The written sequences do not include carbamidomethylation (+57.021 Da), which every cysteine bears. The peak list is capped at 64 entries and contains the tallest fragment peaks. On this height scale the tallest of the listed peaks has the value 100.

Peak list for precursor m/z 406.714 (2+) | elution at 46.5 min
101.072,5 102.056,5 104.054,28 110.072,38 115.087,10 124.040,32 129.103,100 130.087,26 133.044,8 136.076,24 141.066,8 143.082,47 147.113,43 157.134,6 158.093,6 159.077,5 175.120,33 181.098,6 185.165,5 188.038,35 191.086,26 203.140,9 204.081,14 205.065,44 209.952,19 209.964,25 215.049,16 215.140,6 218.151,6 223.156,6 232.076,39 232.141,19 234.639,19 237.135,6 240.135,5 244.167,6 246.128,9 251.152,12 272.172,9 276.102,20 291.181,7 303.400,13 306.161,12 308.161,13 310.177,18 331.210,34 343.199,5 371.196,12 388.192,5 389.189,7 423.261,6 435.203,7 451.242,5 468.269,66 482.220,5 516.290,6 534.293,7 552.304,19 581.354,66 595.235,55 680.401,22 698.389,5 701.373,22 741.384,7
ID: ACLHVGR (confident)
Modifications: only the fixed ones
Explained intensity: 31%
From protein: glutaryl-CoA dehydrogenase (ETF) (152078_at, Q9VMC6)
Location: 332-338
Taxon: Drosophila melanogaster
Cleavage: one end was not made by the enzyme
Fragment ions: 110.07 = immonium H, 133.04 = immonium C(cam), 158.09 = y1-NH3, 175.12 = y1, 204.08 = a2, 232.08 = b2, 232.14 = y2, 234.64 = y4^2+, 291.18 = y5^2+, 331.21 = y3, 371.20 = y6^2+, 451.24 = y4-NH3, 468.27 = y4, 482.22 = b4, 581.35 = y5, 741.38 = y6

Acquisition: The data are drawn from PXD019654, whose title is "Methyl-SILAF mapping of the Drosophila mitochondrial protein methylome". The analysed material came from Drosophila melanogaster. Digestion: trypsin. Fragmentation method: HCD.